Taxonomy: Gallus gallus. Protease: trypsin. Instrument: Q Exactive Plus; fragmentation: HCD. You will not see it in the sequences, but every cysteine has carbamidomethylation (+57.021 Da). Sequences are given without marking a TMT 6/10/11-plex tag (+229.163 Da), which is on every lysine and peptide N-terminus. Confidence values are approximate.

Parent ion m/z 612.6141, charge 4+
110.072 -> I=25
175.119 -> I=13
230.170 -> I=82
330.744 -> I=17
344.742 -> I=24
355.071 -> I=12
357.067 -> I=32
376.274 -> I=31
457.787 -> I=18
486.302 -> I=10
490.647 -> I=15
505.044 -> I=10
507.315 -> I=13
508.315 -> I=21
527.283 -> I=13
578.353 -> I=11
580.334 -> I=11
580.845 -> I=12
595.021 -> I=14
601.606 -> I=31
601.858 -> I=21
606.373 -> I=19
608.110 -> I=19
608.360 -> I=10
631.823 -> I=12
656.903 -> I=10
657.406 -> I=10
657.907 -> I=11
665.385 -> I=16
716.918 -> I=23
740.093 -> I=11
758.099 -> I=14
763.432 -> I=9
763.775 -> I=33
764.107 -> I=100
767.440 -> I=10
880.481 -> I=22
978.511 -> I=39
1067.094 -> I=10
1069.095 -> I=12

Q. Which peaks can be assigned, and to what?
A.
* 376.27 = y1
* 507.32 = y2
* 578.35 = y3
* 665.39 = y4
* 978.51 = y7
* 716.92 = y9++
* 767.44 = y10++
* 880.48 = y12++
* 344.74 = b2++
* 457.79 = b4++
* 508.32 = b5++
* 490.65 = b7+++
* 595.02 = b10+++
* 608.11 = precursor-H2O++++
* 608.36 = precursor-NH3++++
* 230.17 = intact tag

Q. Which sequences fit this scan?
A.
- TKPETPKPSESAMK - 0.99

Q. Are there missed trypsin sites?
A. Count: 0.

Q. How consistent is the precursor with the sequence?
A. Error -0.2 ppm vs. calculated m/z 612.6142.

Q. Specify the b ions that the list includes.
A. b2, b4, b5, b7 and b10.

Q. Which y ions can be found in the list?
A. y1, y2, y3, y4, y7, y9, y10 and y12.